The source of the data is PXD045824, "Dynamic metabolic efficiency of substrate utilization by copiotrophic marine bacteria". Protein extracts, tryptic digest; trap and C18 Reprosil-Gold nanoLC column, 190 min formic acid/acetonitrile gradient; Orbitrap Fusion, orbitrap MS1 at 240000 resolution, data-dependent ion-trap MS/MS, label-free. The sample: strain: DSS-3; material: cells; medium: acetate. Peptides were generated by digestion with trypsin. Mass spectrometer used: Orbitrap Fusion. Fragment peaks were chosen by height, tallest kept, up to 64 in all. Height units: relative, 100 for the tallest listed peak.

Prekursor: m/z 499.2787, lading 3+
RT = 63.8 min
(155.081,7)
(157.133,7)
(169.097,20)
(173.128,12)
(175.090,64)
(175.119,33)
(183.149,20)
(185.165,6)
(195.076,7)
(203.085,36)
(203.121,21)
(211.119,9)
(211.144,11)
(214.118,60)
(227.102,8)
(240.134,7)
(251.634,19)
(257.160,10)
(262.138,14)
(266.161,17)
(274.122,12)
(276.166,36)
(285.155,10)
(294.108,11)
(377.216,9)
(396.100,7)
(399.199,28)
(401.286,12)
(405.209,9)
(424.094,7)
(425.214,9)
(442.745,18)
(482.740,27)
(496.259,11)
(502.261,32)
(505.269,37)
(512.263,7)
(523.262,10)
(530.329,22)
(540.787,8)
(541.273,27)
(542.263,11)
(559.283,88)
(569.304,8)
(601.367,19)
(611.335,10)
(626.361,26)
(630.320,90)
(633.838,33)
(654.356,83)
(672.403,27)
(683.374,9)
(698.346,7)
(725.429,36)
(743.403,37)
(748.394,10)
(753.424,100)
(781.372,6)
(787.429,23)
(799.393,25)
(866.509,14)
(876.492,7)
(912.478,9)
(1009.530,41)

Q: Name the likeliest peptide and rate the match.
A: ARPESLVIAGPETR 0.99

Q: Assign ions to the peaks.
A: {"175.119": "y1+", "276.166": "y2+", "405.209": "y3+", "502.261": "y4+", "251.634": "y4++", "559.283": "y5+", "630.320": "y6+", "743.403": "y7+", "541.273": "b5+", "654.356": "b6+", "753.424": "b7+", "377.216": "b7++", "866.509": "b8+", "211.119": "b2-NH3+", "523.262": "b5-H2O+", "262.138": "b5-H2O++", "626.361": "a6+", "725.429": "a7+", "155.081": "int GP", "227.102": "int PE"}
Probably mixed in: NPDAAELIR (2+, m/z 499.77): y3+ 401.286, y4+ 530.329, y5+ 601.367, y6+ 672.403, y7+ 787.429